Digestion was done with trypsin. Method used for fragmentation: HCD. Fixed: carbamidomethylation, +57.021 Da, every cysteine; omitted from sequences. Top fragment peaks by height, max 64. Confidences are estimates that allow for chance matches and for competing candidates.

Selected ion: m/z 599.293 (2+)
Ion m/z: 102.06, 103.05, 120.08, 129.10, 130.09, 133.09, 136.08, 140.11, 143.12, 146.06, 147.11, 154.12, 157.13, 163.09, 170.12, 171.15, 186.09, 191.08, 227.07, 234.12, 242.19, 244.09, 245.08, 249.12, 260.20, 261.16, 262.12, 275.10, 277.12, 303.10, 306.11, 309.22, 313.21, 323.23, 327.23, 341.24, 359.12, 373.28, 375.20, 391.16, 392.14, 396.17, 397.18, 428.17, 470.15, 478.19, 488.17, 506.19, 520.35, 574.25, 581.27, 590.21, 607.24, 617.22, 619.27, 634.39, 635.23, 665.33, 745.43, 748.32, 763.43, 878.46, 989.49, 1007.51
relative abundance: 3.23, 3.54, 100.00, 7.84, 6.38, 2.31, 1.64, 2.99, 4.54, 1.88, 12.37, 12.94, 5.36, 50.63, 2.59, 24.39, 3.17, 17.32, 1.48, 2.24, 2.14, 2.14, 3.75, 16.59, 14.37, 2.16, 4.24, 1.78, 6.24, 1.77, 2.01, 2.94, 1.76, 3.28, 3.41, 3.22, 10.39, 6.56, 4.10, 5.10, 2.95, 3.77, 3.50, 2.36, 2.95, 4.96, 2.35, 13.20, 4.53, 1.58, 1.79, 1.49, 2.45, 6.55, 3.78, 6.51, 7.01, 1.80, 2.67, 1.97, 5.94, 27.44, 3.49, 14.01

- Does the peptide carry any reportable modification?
  Yes. What should be reported: carbamylation on the N-terminus.

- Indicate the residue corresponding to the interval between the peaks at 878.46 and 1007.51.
  Spacing 129.05 -> glutamate (E), residue mass 129.04.

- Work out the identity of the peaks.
  147.11 (y1), 260.20 (y2), 373.28 (y3), 520.35 (y4), 634.39 (y5), 763.43 (y6), 878.46 (y7), 1007.51 (y8), 191.08 (b1), 129.10 (y1-H2O), 130.09 (y1-NH3), 242.19 (y2-H2O), 745.43 (y6-H2O), 989.49 (y8-H2O), 163.09 (a1), 227.07 (int. ED-H2O), 234.12 (int. NF-CO), 244.09 (int. EN), 245.08 (int. ED), 261.16 (int. FI), 262.12 (int. NF), 359.12 (int. DEN), 375.20 (int. NFI), 391.16 (int. ENF), 488.17 (int. EDEN), 506.19 (int. DENF), 102.06 (E immonium), 120.08 (F immonium)

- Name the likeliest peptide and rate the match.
  [Carbamyl]-FEDENFILK, probability 0.85 / none of these, probability 0.15

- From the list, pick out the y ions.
  y1, y2, y3, y4, y5, y6, y7 and y8.

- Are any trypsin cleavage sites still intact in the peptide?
  No site was missed.